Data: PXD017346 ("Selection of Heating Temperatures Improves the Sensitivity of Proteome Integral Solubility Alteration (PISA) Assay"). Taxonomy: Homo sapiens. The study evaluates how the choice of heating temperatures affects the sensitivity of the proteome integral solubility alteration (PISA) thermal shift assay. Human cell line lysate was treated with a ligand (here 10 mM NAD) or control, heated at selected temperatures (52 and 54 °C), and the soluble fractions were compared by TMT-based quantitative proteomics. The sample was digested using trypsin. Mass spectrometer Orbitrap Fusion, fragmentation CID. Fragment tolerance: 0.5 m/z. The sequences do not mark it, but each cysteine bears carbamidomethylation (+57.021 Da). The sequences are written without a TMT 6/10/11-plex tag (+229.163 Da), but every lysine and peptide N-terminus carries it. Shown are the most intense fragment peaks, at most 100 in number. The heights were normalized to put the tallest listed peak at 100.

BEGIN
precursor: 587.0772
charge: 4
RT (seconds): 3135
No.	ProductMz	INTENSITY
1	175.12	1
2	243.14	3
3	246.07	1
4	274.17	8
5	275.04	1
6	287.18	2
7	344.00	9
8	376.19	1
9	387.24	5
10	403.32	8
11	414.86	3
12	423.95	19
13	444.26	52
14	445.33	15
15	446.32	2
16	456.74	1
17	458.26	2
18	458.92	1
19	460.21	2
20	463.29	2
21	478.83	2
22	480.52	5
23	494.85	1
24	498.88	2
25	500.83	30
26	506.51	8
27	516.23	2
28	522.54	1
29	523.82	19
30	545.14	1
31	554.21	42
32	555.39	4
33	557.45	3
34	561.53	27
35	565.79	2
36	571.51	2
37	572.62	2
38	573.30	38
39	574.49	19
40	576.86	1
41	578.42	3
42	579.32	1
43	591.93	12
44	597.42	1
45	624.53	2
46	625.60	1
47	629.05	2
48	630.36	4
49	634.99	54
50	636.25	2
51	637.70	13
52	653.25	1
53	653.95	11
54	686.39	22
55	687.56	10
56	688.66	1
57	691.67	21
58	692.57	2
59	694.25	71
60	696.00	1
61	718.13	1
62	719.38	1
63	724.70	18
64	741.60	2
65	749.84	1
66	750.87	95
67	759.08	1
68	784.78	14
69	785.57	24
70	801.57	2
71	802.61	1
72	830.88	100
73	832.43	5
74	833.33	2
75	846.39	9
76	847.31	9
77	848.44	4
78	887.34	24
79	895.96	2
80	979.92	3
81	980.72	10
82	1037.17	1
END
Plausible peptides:
#1 IDVPANRYDLLCLEGLVR | 99%
Mods: only the fixed ones
Mass error: +0.9 ppm
Share of listed intensity explained: 57%
Bonds covered: 10 of 17
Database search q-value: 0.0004
Protein match: Phenylalanine--tRNA ligase beta subunit (FARSB, Q9NSD9)
Precursor neutral mass: 2344.280 Da
Peak identities: 274.17 (y2), 387.24 (y3), 444.26 (y4), 573.30 (y5), 686.39 (y6), 344.00 (y6^2), 846.39 (y7), 423.95 (y7^2), 480.52 (y8^2), 458.26 (b2), 557.45 (b3), 637.70 (b9^2), 694.25 (b10^2), 750.87 (b11^2), 830.88 (b12^2), 887.34 (b13^2), 979.92 (b15^2), 636.25 (b4-H2O), 445.33 (y4 iso1), 574.49 (y5 iso1), 687.56 (y6 iso1)